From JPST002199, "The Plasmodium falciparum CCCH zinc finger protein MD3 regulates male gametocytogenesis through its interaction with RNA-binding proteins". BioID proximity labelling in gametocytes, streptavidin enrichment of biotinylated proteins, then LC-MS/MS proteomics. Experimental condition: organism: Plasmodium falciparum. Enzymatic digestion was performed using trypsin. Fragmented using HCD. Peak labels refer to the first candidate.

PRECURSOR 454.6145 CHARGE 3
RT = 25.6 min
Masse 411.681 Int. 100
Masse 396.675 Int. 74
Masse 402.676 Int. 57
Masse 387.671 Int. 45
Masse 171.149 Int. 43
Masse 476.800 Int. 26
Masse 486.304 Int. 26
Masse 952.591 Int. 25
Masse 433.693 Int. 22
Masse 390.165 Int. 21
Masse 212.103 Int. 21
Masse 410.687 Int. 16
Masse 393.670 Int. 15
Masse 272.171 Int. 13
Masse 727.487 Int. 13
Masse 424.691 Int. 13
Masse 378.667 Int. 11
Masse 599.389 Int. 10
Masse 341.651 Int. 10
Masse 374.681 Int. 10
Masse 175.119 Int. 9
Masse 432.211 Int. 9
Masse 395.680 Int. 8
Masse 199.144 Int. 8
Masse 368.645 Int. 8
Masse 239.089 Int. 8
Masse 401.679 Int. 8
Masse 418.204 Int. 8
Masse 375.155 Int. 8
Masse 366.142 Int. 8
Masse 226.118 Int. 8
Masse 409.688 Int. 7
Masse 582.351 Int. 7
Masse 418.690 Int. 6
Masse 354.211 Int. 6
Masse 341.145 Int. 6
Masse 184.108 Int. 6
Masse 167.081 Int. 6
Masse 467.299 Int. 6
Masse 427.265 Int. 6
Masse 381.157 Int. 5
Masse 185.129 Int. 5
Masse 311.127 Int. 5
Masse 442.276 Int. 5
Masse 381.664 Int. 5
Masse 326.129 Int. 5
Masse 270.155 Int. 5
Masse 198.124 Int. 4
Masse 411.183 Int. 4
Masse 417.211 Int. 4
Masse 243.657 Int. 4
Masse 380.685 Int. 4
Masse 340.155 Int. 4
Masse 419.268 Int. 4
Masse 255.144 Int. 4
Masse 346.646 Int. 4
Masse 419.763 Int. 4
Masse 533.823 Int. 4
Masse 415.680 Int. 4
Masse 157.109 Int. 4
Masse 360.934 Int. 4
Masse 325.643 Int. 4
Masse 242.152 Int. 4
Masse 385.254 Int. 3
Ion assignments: 175.119 y1 +R, 486.304 y4 +PIT, 243.657 y4(2+), 599.389 y5 +L, 727.487 y6 +K, 952.591 y8 +PQ, 476.800 y8(2+), 533.823 y9(2+) +N, 582.351 y10(2+) +P, 199.144 b2 +VV, 157.109 y1-H2O, 419.268 y7-H2O(2+), 419.763 y7-NH3(2+), 171.149 a2, 354.211 internal PQK, 467.299 internal PQKL
Candidate: VVPNPQKLPITR (very high, 99%)
Chemical formula: C62H108N18O16
Cleavages seen: 7 of 11
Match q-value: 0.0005